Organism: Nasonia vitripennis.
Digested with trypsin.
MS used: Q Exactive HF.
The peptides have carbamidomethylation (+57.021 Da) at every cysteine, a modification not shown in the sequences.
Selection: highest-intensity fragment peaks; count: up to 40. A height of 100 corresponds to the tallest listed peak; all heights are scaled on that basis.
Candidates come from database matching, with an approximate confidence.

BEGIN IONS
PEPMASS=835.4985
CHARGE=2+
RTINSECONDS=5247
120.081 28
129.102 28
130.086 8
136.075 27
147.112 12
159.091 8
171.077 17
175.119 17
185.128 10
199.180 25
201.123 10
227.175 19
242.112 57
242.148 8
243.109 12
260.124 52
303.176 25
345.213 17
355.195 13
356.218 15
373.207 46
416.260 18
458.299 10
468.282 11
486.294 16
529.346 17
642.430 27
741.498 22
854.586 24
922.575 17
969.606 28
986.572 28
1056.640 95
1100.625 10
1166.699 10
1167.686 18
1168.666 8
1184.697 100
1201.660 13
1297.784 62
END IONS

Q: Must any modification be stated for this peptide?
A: No, none to report.

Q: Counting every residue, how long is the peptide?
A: 16 residues.

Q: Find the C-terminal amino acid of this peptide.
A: Arginine, R.

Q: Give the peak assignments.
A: {"y11": 1184.697, "y10": 1056.640, "y12": 1297.784, "b3-H2O": 242.112, "b3": 260.124, "b4": 373.207, "y9": 969.606, "y6": 642.430, "int(LL-CO)": 199.180, "y3": 303.176, "y8": 854.586, "y7": 741.498, "int(LL)": 227.175, "y4": 416.260, "a4": 345.213, "b2-H2O": 171.077, "y5": 529.346, "y1": 175.119, "b5": 486.294, "b4-H2O": 355.195, "b5-H2O": 468.282, "a5": 458.299, "int(AL)": 185.128, "y11-H2O": 1166.699, "int(LQ)": 242.148}

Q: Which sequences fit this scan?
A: STALLQSDLVLLLGAR - 99%

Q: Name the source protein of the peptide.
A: 2-hydroxyacyl-CoA lyase (100123260, A0A7M7G927), residues 257 to 272.

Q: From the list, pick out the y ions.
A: y1, y3, y4, y5, y6, y7, y8, y9, y10, y11 and y12.

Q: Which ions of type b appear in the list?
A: b3, b4 and b5.